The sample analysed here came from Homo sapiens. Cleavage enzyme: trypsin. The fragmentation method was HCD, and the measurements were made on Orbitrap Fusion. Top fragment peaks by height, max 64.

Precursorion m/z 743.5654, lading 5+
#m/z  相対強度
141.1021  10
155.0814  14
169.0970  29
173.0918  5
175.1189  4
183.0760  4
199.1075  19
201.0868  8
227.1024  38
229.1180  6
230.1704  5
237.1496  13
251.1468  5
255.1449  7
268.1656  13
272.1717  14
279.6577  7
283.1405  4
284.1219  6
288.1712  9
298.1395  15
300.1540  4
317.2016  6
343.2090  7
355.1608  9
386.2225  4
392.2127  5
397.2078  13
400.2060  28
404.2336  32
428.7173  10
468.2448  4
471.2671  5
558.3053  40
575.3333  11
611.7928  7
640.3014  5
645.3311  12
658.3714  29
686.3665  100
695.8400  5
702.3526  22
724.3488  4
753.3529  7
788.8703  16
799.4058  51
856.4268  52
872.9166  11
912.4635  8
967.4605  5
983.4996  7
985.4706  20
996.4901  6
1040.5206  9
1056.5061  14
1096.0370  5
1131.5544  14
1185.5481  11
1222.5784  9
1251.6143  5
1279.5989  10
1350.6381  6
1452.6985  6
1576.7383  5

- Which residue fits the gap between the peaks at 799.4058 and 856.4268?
  The separation is 57.0210, consistent with glycine (G) at residue mass 57.0215.

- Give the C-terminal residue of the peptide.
  R, arginine.

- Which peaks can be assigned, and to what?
  b5: 686.37
y9: 856.43
y8: 799.41
b4: 558.31
PE internal: 227.10
b2: 404.23
AP internal: 169.10
a5: 658.37
y8++: 400.21
y7: 702.35
y10: 985.47
PE-CO internal: 199.11
PEA internal: 298.14
PG internal: 155.08
y11: 1056.51
y2: 272.17
b21++: 1131.55
PAVE internal: 397.21
PAV internal: 268.17
y6: 645.33
y12: 1185.55
y9++: 428.72
AP-CO internal: 141.10
b9: 1040.52
QPE internal: 355.16
b7: 912.46
EA internal: 201.09
b8: 983.50
y3: 343.21
y2-NH3: 255.14
VE internal: 229.12
GPE internal: 284.12
y15: 1452.70
b18++: 996.49
b1: 317.20
EA-CO internal: 173.09
y4: 471.27
cleaved tag: 230.17
y10-H2O: 967.46
b20++: 1096.04
PGQ internal: 283.14
PAVEA internal: 468.24
EA-H2O internal: 183.08
b2-H2O: 386.22
y1: 175.12
AVE internal: 300.15

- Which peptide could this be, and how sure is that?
  [+229.1629]-SSPGQPEAGPEGAQERPSQAAPAVEAEGPGSSQAPR
Confidence in the match: 0.99
Also possible: none close

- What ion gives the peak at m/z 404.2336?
  m/z 404.2336 is assigned as b2, that is, the first 2 residues (SS), charge 1+.

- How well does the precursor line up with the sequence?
  theoretical_mz=743.5649; error=+0.7 ppm.